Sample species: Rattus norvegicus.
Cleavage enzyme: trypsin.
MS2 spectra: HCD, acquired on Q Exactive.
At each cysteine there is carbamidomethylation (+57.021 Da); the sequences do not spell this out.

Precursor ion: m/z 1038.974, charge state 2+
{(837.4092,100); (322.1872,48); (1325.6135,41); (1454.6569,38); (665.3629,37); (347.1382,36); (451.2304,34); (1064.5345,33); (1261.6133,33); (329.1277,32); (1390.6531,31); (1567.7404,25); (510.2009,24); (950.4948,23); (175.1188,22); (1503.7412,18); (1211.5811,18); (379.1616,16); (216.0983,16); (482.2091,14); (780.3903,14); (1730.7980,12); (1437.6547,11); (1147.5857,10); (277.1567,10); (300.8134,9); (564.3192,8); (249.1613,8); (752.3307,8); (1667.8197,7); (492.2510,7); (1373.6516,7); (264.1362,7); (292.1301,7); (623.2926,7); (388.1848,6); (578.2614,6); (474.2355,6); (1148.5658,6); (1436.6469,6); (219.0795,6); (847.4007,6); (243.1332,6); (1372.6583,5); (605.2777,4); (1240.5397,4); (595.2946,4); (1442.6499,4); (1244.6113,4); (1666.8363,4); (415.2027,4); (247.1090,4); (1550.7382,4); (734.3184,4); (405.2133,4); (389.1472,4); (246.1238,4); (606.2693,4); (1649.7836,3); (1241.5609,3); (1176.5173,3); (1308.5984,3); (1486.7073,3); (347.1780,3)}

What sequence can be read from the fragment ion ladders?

For precursor m/z 1038.974 and charge 2+: neutral mass 2075.933 Da.

y-ion ladder, read starting at the C-terminus, from H2O plus a proton (19.018):
y1 175.1188: +156.1010 = R
y2 322.1872: +147.0684 = F
y3 451.2304: +129.0432 = E
y4 564.3192: +113.0888 = L/I
y5 665.3629: +101.0437 = T
y6 780.3903: +115.0274 = D
y7 837.4092: +57.0189 = G
y8 950.4948: +113.0856 = L/I
y9 1064.5345: +114.0397 = N
y10 1211.5811: +147.0466 = M(+15.99)
y11 1325.6135: +114.0324 = N
y12 1454.6569: +129.0434 = E
y13 1567.7404: +113.0835 = L/I
y14 1730.7980: +163.0576 = Y
From the end of the y ladder to the whole peptide (MH+): 346.14 = residues not identified by this step

Stepping through the b ions from the N-terminus, beginning from a proton (1.007):
b2 219.0795: +218.0722 = a gap (could be A + M(+15.99), or M + S, in either order)
b3 347.1382: +128.0587 = Q
b4 510.2009: +163.0627 = Y
b6 752.3307: +242.1298 = a gap (could be E + L/I, or K + N, in either order)
b ion 1240.5397: +488.2090 = residues not identified by this step

Together the steps give [gap 218.0722]QYLENM[Oxidation]NLGDTLEFR, with each open stretch written as its mass. Leu and Ile weigh the same, so both are written L.

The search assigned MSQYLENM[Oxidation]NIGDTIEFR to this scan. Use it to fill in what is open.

218.0722 Da is MS, whose residues add up to 218.073.
Whole peptide: calculated 2075.929 Da, measured 2075.933.

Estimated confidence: near certain
Fragment annotation: y(7) = 837.4092; y(2) = 322.1872; y(11) = 1325.6135; y(12) = 1454.6569; y(5) = 665.3629; b(3) = 347.1382; y(3) = 451.2304; y(9) = 1064.5345; y(11)-CH4SO = 1261.6133; b(3)-H2O = 329.1277; y(12)-CH4SO = 1390.6531; y(13) = 1567.7404; b(4) = 510.2009; y(8) = 950.4948; y(1) = 175.1188; y(13)-CH4SO = 1503.7412; y(10) = 1211.5811; SQY internal = 379.1616; SQ internal = 216.0983; a(4) = 482.2091; y(6) = 780.3903; y(14) = 1730.7980; YL internal = 277.1567; y(4) = 564.3192; YL-CO internal = 249.1613; b(6) = 752.3307; QY-CO internal = 264.1362; QY internal = 292.1301; y(12)-H2O = 1436.6469; b(2) = 219.0795; LE internal = 243.1332; b(5)-H2O = 605.2777; b(10) = 1240.5397; b(6)-H2O = 734.3184; QYL internal = 405.2133; y(11)-NH3 = 1308.5984